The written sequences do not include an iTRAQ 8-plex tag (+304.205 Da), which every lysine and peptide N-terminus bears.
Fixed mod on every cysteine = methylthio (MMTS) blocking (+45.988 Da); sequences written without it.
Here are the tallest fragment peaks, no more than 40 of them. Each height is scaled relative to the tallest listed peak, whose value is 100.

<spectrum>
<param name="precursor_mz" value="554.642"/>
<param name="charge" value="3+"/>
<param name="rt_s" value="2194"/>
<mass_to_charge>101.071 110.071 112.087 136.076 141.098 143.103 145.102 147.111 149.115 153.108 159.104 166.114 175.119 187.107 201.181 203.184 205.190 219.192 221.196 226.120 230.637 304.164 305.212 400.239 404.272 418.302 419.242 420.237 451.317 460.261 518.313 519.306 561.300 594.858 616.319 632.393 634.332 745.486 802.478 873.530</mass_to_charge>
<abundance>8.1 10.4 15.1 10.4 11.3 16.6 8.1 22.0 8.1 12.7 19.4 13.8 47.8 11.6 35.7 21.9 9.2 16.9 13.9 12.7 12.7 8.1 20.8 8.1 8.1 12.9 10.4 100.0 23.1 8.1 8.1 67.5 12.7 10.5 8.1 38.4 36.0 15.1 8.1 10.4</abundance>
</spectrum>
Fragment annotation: {"175.119": "y1 +R", "166.114": "y2 2+ +R", "460.261": "y3 +E", "230.637": "y3 2+", "420.237": "b1 +D", "519.306": "b2 +V", "632.393": "b3 +L", "745.486": "b4 +L", "873.530": "b5 +Q", "101.071": "immonium Q", "112.087": "immonium R-NH3", "305.212": "intact tag"}
ID: DVLLQVDDERR - very high, 99%
Molecular formula: C63[13C]7H120N21[15N]O24
Explained intensity: 48%
Backbone bonds with an ion: 8 of 10
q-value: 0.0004
Protein: Myosin-9 (MYH9, P35579)

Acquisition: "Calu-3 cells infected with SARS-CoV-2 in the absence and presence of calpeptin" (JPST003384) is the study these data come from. In terms of species, the sample is from Homo sapiens. The study examines how the proteome of the human lung adenocarcinoma cell line Calu-3 changes on SARS-CoV-2 infection. Infection was done with and without calpeptin, a cysteine protease inhibitor that acts on the viral protease Mpro and on host cathepsin L and calpain. Each sample was fractionated, apparently by cation exchange, and the fractions were analysed by LC-MS/MS. Conditions of this sample: strain: Calu-3; material: cells. The proteins had been digested by trypsin. Instrument | TripleTOF 5600.